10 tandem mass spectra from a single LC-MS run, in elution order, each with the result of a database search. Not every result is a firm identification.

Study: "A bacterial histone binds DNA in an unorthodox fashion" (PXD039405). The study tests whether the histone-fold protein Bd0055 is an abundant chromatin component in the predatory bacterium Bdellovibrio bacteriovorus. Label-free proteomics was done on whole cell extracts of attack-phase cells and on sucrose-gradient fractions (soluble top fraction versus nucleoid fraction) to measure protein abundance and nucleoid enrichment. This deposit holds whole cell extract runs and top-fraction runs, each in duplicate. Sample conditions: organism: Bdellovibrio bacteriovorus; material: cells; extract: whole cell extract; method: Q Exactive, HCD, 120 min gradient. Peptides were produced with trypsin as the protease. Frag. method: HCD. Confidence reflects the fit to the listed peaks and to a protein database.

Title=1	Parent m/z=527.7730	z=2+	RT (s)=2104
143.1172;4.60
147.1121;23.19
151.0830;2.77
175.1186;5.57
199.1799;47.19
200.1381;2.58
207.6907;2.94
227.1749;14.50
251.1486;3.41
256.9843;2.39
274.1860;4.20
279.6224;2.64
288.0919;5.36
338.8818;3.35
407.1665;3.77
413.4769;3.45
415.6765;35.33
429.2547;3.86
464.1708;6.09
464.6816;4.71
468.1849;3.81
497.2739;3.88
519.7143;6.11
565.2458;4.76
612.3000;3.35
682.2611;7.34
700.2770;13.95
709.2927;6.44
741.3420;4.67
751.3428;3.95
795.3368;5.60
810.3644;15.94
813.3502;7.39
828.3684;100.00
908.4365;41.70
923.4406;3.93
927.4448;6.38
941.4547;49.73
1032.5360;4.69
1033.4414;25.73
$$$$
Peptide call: ILSEDEAKK + a sodium ion in place of a proton (+21.982 Da) (site open)
Reliability: 90%
Runners-up: nothing close
Protein: Methyl-accepting chemotaxis protein (Bd3092, Q6MIQ9)
Taxon: Bdellovibrio bacteriovorus
Observed mass: 1053.531 Da
Ion assignments: {"y1": 147.1121, "a2": 199.1799, "int. AK": 200.1381, "b2": 227.1749, "y4": 497.2739, "y5": 612.3000, "b6": 709.2927, "y6": 741.3420, "y7-H2O": 810.3644, "y7": 828.3684, "b8": 908.4365, "y8-H2O": 923.4406, "y8": 941.4547}

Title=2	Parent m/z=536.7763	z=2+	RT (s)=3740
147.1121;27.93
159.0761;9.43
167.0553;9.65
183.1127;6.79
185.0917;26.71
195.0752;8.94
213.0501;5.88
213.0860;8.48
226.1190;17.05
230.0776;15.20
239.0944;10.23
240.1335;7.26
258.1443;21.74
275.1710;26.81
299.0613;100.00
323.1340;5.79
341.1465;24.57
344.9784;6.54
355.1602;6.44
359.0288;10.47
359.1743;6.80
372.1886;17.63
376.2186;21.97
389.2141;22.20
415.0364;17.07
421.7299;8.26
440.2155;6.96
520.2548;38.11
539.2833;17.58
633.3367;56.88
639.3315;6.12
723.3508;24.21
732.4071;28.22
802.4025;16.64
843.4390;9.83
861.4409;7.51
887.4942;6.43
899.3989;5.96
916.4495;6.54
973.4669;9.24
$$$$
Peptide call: DPQVLMNQK
Reliability: 99%
Runners-up: nothing close
Mods: none
Error: -0.2 ppm
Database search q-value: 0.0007
Protein: UDP-N-acetylmuramoylalanine--D-glutamate ligase (murD, A0A1Z3NDP4)
Taxon: Bdellovibrio bacteriovorus
Observed mass: 1071.538 Da
Order not fixed by the main ion series: D1-P2
Ion assignments: {"y1": 147.1121, "a2": 185.0917, "b2-H2O": 195.0752, "b2": 213.0860, "int. PQ": 226.1190, "y2-NH3": 258.1443, "y2": 275.1710, "b3-H2O": 323.1340, "b3": 341.1465, "int. LMN": 359.1743, "y3-NH3": 372.1886, "y3": 389.2141, "b4": 440.2155, "y4": 520.2548, "y5": 633.3367, "y6": 732.4071, "y7-NH3": 843.4390}

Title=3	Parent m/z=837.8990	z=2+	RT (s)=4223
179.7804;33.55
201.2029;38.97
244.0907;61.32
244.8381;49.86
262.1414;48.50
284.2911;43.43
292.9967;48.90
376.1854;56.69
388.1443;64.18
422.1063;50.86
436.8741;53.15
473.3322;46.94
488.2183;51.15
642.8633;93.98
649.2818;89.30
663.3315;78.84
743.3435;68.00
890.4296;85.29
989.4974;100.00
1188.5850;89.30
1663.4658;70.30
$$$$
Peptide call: GSNEVAQVGAISAN(deam)NDK
Reliability: 60%
Runners-up: GSNEVAQVGAISANN(deam)DK (25%)
These differ only in where the modification sits.
Protein: Chaperonin GroEL (groEL, Q6MRI1)
Taxon: Bdellovibrio bacteriovorus
Observed mass: 1673.783 Da
Ion assignments for the leading candidate: {"y2": 262.1414, "y3": 376.1854, "b4": 388.1443, "y6": 649.2818, "y9": 890.4296, "y10": 989.4974, "y12": 1188.5850}

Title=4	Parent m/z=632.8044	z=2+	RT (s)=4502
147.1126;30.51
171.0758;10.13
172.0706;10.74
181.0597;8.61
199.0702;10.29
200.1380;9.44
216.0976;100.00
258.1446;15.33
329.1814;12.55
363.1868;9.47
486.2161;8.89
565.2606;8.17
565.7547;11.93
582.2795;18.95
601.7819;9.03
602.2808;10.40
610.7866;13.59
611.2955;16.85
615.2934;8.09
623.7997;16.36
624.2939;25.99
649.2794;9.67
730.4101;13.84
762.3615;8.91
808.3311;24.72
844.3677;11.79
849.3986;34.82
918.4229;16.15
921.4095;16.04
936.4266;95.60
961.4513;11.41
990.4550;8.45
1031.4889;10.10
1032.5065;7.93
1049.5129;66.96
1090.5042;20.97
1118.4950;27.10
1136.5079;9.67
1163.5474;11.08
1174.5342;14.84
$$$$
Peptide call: TNLSSLYTSEK and a sodium ion in place of a proton (+21.982 Da), position not fixed by the fragments
Reliability: 90%
Runners-up: nothing close
Protein: Type IV fimbrial subunit (pilA, D3K481)
Taxon: Bdellovibrio bacteriovorus
Observed mass: 1263.594 Da
Ion assignments: {"y1": 147.1126, "b2-NH3": 199.0702, "b2": 216.0976, "b3": 329.1814, "y4": 486.2161, "y10 2+": 582.2795, "precursor-H2O 2+": 623.7997, "precursor-NH3 2+": 624.2939, "y5": 649.2794, "y6": 762.3615, "y7": 849.3986, "y8-H2O": 918.4229, "y8": 936.4266, "y9": 1049.5129, "a10": 1090.5042, "b10": 1118.4950, "y10": 1163.5474}

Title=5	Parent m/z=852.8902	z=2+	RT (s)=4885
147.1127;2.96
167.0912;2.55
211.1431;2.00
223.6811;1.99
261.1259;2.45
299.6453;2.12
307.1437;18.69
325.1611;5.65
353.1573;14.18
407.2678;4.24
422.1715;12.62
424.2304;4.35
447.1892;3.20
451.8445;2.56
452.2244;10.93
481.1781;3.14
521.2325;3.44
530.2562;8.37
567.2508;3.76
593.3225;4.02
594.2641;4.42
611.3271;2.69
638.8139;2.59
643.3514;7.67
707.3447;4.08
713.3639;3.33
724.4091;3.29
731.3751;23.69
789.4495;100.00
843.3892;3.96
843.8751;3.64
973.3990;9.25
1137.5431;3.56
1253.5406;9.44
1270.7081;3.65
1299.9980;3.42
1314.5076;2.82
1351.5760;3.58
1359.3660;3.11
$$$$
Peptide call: ASGHVDGFSDPLVDC(cam)K with an M+1 precursor
Reliability: 99%
Runners-up: nothing close
Mods: carbamidomethylation on C15
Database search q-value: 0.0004
Protein: Glycine--tRNA ligase (glyQS, Q6MNT9)
Taxon: Bdellovibrio bacteriovorus
Observed mass: 1703.766 Da (M+1 peak)
Order not fixed by the main ion series: A1-H4, G7-D10, P11-L12
Ion assignments: {"y1": 147.1127, "y2": 307.1437, "a4": 325.1611, "b4": 353.1573, "y3": 422.1715, "a5": 424.2304, "int. FSDP": 447.1892, "b5": 452.2244, "y4": 521.2325, "b6": 567.2508, "y6-H2O": 713.3639, "y6": 731.3751, "precursor-H2O 2+": 843.3892, "precursor-NH3 2+": 843.8751, "b10": 973.3990}

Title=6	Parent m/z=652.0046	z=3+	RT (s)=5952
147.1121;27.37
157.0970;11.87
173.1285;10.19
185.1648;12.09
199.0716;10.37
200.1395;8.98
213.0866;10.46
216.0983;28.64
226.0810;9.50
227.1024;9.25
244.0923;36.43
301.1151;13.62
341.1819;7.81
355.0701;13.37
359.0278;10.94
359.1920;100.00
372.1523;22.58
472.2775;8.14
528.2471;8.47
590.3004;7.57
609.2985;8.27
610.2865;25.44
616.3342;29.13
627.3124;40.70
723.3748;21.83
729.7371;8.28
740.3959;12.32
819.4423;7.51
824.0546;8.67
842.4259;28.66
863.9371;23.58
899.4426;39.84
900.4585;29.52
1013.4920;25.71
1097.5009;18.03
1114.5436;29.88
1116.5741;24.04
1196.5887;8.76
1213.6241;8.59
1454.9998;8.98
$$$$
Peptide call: NEGAVGVIVTNGPESGLPDK with an M+1 precursor
Reliability: 99%
Runners-up: nothing close
Mods: none
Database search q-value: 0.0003
Protein: Component of the Tol biopolymer transport system (Bd2053, Q6MLF8)
Taxon: Bdellovibrio bacteriovorus
Observed mass: 1952.992 Da (M+1 peak)
Order not fixed by the main ion series: N1-E2, V5-G6, P13-E14, S15-G16, P18-D19
Ion assignments: {"y1": 147.1121, "int. VG": 157.0970, "int. PD": 213.0866, "a2": 216.0983, "b2-H2O": 226.0810, "int. PE": 227.1024, "b2": 244.0923, "b3": 301.1151, "y3-H2O": 341.1819, "y3": 359.1920, "b4": 372.1523, "y4": 472.2775, "b6": 528.2471, "b7-H2O": 609.2985, "b7-NH3": 610.2865, "y6": 616.3342, "b7": 627.3124, "b8-NH3": 723.3748, "b8": 740.3959, "y8": 842.4259, "y9": 899.4426, "y10": 1013.4920, "y11-NH3": 1097.5009, "y11": 1114.5436, "y12-NH3": 1196.5887, "y12": 1213.6241}

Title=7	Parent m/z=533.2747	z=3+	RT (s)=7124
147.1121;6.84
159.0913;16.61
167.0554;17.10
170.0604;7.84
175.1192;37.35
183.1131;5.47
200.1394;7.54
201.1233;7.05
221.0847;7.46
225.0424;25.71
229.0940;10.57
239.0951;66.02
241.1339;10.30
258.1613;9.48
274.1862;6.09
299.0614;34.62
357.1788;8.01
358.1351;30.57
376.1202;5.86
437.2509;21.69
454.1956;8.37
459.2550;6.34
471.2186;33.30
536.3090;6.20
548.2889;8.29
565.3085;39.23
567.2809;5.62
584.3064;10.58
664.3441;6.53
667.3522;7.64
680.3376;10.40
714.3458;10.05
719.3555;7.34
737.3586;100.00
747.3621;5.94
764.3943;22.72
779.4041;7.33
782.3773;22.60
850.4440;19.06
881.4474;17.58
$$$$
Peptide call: NNELLYLGDQYVR with an M+1 precursor
Reliability: 99%
Runners-up: nothing close
Mods: none
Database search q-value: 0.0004
Observed mass: 1596.802 Da (M+1 peak)
Order not fixed by the main ion series: none
Ion assignments: {"y1": 175.1192, "b2": 229.0940, "y2": 274.1862, "int. NEL": 357.1788, "b3": 358.1351, "y3": 437.2509, "b4-NH3": 454.1956, "b4": 471.2186, "y4-NH3": 548.2889, "y4": 565.3085, "b5-NH3": 567.2809, "b5": 584.3064, "y5": 680.3376, "y6-H2O": 719.3555, "y6": 737.3586, "b6": 747.3621, "y7": 850.4440}

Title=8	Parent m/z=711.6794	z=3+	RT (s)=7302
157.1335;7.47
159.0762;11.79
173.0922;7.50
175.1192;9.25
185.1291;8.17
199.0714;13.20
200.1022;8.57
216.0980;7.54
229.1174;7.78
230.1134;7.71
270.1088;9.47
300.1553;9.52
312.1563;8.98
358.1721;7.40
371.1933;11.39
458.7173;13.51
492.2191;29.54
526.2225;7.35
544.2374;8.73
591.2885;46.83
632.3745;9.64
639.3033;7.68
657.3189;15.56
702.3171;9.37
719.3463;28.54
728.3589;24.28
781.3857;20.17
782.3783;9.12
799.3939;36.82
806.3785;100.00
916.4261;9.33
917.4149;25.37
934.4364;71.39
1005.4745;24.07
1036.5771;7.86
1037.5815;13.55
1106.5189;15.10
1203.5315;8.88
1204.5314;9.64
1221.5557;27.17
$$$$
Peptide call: TGAQDALAAIDTAQSQVN(-nh3)GYR
Reliability: 70%
Runners-up: nothing close
Observed mass: 2132.016 Da
Ion assignments: {"int. AL-CO": 157.1335, "b2": 159.0762, "int. TA": 173.0922, "y1": 175.1192, "int. AL": 185.1291, "int. AQ": 200.1022, "int. QS": 216.0980, "int. ID": 229.1174, "b3": 230.1134, "int. DAL": 300.1553, "b4": 358.1721, "int. DALA": 371.1933, "y8-H2O 2+": 458.7173, "y4": 492.2191, "b6-H2O": 526.2225, "b6": 544.2374, "y5": 591.2885, "b7-H2O": 639.3033, "b7": 657.3189, "y6-NH3": 702.3171, "y6": 719.3463, "b8": 728.3589, "b9-H2O": 781.3857, "b9": 799.3939, "y7": 806.3785, "y8-H2O": 916.4261, "y8-NH3": 917.4149, "y8": 934.4364, "y9": 1005.4745, "y10": 1106.5189, "y11-H2O": 1203.5315, "y11-NH3": 1204.5314, "y11": 1221.5557}

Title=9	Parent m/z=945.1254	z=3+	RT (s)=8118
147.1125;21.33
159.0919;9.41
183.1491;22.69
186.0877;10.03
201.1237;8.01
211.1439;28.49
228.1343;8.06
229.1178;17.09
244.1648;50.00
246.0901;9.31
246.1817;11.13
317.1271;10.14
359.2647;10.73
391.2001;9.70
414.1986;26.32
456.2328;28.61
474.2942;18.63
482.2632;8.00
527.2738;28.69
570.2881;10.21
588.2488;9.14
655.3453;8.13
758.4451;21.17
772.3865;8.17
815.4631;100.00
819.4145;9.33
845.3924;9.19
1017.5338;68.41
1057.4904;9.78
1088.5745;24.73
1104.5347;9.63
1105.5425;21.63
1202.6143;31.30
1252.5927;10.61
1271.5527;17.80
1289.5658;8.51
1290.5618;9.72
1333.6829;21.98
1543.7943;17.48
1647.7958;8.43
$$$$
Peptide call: IDLNAQDETGMTPLMNAAMGGNLDIVK with an M+1 precursor
Reliability: 99%
Runners-up: nothing close
Mods: none
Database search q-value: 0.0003
Protein: Uncharacterized protein (B9G79_02185, A0A1Z3N4Q0)
Taxon: Bdellovibrio bacteriovorus
Observed mass: 2832.354 Da (M+1 peak)
Order not fixed by the main ion series: I1-D2, L3-A5, D7-G10, M11-T12, P13-L14, A18-M19, G21-L23
Ion assignments: {"y1": 147.1125, "int. PL-CO": 183.1491, "int. NA": 186.0877, "a2": 201.1237, "int. PL": 211.1439, "int. LN": 228.1343, "b2": 229.1178, "int. MN": 246.0901, "y2": 246.1817, "int. MNA": 317.1271, "y3": 359.2647, "int. DLNA": 414.1986, "y4": 474.2942, "b5": 527.2738, "b6": 655.3453, "y7": 758.4451, "y8": 815.4631, "y10": 1017.5338, "b10": 1057.4904, "y11": 1088.5745, "y12": 1202.6143, "b12-H2O": 1271.5527, "b12": 1289.5658, "b12 isotope": 1290.5618, "y13": 1333.6829, "y15": 1543.7943}

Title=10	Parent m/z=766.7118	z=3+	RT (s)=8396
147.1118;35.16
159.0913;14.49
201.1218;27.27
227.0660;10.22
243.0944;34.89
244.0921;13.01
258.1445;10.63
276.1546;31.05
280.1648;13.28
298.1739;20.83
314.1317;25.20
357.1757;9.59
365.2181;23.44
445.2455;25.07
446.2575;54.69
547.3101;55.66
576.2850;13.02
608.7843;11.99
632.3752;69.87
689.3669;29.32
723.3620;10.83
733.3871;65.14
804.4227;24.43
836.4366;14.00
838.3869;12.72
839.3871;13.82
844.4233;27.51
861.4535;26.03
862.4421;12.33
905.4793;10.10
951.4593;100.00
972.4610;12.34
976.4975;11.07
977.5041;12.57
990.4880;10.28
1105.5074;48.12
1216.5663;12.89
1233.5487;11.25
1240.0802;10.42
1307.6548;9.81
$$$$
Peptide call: IPSLFMFDIQDEQWTGLEK with an M+1 precursor
Reliability: 99%
Runners-up: nothing close
Mods: none
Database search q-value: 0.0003
Protein: ABC transporter permease (B9G79_16605, A0A1Z3NC71)
Taxon: Bdellovibrio bacteriovorus
Observed mass: 2297.114 Da (M+1 peak)
Order not fixed by the main ion series: I1-S3, L4-M6, I9-Q10, G16-L17
Ion assignments: {"y1": 147.1118, "W immonium": 159.0913, "int. SL": 201.1218, "int. QD": 244.0921, "y2-H2O": 258.1445, "y2": 276.1546, "b3-H2O": 280.1648, "b3": 298.1739, "int. DIQ": 357.1757, "int. PSLF": 445.2455, "y4": 446.2575, "y5": 547.3101, "int. PSLFM": 576.2850, "y10-NH3 2+": 608.7843, "b6": 689.3669, "y6": 733.3871, "b7": 836.4366, "y7-NH3": 844.4233, "y7": 861.4535, "b8": 951.4593, "y8-H2O": 972.4610, "y8": 990.4880, "y9": 1105.5074, "y10-NH3": 1216.5663, "b11": 1307.6548}